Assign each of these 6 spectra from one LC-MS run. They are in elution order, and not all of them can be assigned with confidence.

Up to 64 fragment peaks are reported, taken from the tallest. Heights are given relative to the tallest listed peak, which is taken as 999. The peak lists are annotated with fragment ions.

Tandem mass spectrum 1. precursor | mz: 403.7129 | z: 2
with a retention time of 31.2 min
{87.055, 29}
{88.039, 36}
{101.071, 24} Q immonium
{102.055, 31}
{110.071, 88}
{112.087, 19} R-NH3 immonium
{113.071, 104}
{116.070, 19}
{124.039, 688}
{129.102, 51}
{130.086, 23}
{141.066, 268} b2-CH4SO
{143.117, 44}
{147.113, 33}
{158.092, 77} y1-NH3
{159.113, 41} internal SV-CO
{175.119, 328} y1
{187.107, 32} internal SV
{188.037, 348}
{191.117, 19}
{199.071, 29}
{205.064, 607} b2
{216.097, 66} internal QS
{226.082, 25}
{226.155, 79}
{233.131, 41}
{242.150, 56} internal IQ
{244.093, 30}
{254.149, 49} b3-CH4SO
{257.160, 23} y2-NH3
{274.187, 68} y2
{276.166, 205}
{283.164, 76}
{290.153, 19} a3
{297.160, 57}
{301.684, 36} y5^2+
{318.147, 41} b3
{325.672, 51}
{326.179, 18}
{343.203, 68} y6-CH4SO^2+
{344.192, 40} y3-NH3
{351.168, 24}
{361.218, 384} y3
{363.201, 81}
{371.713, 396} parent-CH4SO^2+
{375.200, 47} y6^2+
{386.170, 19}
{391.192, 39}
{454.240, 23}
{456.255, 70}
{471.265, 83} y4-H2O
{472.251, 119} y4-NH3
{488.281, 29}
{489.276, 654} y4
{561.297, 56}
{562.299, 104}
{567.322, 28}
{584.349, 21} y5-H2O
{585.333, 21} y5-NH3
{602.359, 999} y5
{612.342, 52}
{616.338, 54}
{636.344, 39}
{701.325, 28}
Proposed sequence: GM[+15.9949]IQSVR (confidence 98%)
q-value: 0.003
Observed mass: 805.411 Da
Residues the ladder does not order: none

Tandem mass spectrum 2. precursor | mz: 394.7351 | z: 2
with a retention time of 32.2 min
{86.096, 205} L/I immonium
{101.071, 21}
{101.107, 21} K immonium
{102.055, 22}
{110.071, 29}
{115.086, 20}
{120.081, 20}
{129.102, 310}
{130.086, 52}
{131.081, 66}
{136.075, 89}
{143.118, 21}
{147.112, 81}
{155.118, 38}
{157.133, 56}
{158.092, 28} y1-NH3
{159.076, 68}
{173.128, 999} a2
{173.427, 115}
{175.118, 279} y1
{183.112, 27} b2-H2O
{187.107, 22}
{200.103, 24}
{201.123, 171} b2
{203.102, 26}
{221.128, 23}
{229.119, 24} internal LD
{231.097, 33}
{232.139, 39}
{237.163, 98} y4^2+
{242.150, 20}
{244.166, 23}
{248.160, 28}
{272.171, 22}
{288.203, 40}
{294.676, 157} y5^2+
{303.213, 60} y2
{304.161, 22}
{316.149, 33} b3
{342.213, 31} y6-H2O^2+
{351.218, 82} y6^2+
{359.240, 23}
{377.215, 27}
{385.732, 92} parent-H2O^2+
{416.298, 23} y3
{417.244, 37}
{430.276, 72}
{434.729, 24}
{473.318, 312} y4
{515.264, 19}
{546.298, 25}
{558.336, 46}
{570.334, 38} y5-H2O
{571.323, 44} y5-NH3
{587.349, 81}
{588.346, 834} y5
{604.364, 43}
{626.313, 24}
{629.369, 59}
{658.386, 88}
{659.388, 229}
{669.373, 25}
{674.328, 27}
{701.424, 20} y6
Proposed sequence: SLDGIKR (confidence 90%)
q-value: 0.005
Observed mass: 787.456 Da
Residues the ladder does not order: none

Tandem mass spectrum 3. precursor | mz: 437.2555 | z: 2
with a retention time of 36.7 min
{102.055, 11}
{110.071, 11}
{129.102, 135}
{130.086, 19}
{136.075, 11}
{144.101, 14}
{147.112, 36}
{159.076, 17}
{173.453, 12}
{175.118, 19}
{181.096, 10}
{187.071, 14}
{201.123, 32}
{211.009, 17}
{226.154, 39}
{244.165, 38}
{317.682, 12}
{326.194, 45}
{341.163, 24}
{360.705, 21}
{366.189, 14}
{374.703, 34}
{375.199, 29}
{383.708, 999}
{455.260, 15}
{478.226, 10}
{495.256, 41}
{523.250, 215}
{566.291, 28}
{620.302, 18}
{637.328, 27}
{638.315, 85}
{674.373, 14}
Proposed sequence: not identified
Observed mass: 872.496 Da

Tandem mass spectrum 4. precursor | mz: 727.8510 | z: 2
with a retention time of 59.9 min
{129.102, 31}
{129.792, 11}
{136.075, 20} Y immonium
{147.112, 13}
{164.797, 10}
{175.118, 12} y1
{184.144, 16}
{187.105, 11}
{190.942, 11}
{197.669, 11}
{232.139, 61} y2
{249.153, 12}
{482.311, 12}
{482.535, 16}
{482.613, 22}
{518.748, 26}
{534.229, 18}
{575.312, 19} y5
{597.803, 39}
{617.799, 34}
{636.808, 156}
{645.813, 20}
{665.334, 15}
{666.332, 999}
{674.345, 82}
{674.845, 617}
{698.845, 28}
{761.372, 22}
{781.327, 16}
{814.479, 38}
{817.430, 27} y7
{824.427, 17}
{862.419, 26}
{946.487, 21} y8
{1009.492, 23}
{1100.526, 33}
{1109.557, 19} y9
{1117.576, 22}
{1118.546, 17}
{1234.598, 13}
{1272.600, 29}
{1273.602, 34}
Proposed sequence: [+42.0106]-M[+15.9949]RYEELTIEGR (confidence 85%)
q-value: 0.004
Observed mass: 1453.687 Da
Residues the ladder does not order: M1-R2, E5-L6, T7-E9

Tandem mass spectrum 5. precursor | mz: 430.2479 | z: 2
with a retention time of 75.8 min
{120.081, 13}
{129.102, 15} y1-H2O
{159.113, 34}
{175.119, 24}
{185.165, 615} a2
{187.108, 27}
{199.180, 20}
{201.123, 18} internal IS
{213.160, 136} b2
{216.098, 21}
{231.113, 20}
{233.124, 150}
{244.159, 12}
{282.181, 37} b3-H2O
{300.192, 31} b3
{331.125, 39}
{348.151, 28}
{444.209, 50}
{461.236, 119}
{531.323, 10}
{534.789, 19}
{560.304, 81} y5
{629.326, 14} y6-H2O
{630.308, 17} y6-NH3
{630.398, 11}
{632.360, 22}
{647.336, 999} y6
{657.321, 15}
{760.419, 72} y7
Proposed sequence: VISNIADK (confidence 70%)
Observed mass: 858.481 Da

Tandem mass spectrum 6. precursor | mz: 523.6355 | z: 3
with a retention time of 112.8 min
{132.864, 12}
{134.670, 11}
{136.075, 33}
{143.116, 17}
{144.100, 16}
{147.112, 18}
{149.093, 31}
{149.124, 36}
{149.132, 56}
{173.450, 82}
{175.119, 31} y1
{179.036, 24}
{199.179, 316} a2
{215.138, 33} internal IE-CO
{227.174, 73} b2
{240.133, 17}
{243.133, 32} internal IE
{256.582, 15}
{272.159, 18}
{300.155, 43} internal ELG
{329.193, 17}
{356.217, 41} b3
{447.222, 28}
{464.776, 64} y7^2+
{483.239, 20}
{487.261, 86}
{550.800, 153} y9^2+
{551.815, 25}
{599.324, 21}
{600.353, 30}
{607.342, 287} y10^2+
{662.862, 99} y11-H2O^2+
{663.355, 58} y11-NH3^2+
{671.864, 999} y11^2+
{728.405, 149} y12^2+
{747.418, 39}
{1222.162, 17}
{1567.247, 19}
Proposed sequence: LIELGDRVLQAWR (confidence 95%)
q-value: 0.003
Observed mass: 1567.885 Da
Residues the ladder does not order: G5-D6, R7-W12

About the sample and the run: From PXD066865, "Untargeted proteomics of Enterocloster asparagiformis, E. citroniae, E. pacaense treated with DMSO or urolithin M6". Anaerobic cultures treated 4 h with 50 µM urolithin M6 or DMSO; cells pelleted, PBS-washed, sonicated in Tris/NaCl lysis buffer with protease inhibitors; soluble proteins analysed by untargeted LC-MS/MS on an Orbitrap Fusion. The sample: material: cell lysate; treatment: vehicle (DMSO); time: 4 h. Cleaved with trypsin. Source instrument: Orbitrap Fusion.